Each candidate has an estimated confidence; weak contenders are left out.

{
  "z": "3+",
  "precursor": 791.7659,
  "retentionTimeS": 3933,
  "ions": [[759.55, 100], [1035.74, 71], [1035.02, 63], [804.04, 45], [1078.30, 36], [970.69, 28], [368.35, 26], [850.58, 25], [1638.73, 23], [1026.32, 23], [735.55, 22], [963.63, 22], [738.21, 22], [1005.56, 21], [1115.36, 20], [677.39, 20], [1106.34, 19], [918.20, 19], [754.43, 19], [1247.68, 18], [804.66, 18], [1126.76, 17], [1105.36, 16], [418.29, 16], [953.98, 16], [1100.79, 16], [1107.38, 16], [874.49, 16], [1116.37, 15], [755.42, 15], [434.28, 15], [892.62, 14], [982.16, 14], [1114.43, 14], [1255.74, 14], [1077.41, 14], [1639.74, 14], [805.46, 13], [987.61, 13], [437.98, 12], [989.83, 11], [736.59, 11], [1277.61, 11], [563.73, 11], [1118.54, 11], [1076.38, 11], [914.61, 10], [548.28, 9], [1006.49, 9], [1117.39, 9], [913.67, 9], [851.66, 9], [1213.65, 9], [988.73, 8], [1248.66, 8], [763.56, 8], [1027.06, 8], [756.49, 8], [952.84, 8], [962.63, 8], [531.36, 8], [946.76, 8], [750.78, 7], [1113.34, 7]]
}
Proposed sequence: [iTRAQ8plex]-ENEQSLLEYLDK[iTRAQ8plex]QR
Certainty: almost certain, 99%
Mods: an iTRAQ 8-plex tag on the N-terminus and an iTRAQ 8-plex tag on K12; Chemical formula: C89[13C]14H169N27[15N]2O34; Calculated mass: 2372.2797 Da; Precursor mass error: -1.6 ppm; Order not shown by the fragments: Q4-S5, Q13-R14
Peaks accounted for: 735.55 [y3]; 368.35 [y3^2]; 850.58 [y4]; 963.63 [y5]; 1126.76 [y6]; 1255.74 [y7]; 913.67 [y12^2]; 970.69 [y13^2]; 434.28 [b1]; 548.28 [b2]; 677.39 [b3]; 892.62 [b5]; 1005.56 [b6]; 1118.54 [b7]; 1247.68 [b8]; 1638.73 [b11]; 1035.74 [b12^2]; 531.36 [b2-NH3]; 874.49 [b5-H2O]; 987.61 [b6-H2O]; 1027.06 [b12-H2O^2]; 736.59 [y3 M+1]; 851.66 [y4 M+1]; 988.73 [b6-H2O M+1]; 1006.49 [b6 M+1]; 1248.66 [b8 M+1]; 1639.74 [b11 M+1]

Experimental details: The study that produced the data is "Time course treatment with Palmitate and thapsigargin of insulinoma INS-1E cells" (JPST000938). This sample is of Rattus rattus origin. Conditions of this sample: material: INS-1E insulinoma cells; strain: INS-1E. Enzyme: trypsin. Note that the data were acquired on LTQ Orbitrap Velos with CID fragmentation. The fragment scans are low resolution (about ±0.5 m/z).